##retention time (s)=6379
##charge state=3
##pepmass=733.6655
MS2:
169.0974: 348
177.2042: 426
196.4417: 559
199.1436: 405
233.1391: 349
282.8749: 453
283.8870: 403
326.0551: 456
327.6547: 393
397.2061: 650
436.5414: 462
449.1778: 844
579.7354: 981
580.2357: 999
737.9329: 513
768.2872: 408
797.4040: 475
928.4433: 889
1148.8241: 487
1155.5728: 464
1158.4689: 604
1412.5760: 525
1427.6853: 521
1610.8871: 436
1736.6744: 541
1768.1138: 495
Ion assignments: b9++ isotope 580.2357, b9++ 579.7354, y8+ 928.4433, b7++ 449.1778, y3+ 397.2061, b9+ 1158.4689, y7+ 797.4040, y10+ 1155.5728
Sequence: [Acetyl]-MEHRDADFNIMLATDSYK
Confidence: strong
Modifications: acetylation on the N-terminus
Calculated monoisotopic mass: 2197.9772 Da
Cleavages seen: 6 of 17
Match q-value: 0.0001
Protein: Nicotinamide phosphoribosyltransferase (NAMPT, A0A671Z1X5)
Taxon: Sparus aurata
Observed mass: 2197.975 Da

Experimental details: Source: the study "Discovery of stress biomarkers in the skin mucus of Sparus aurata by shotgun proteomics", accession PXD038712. The sample originates from Sparus aurata. Experimental condition: material: skin mucus; treatment: hypoxia. Digestion: trypsin. The mass spectrometer used for acquisition was Q Exactive.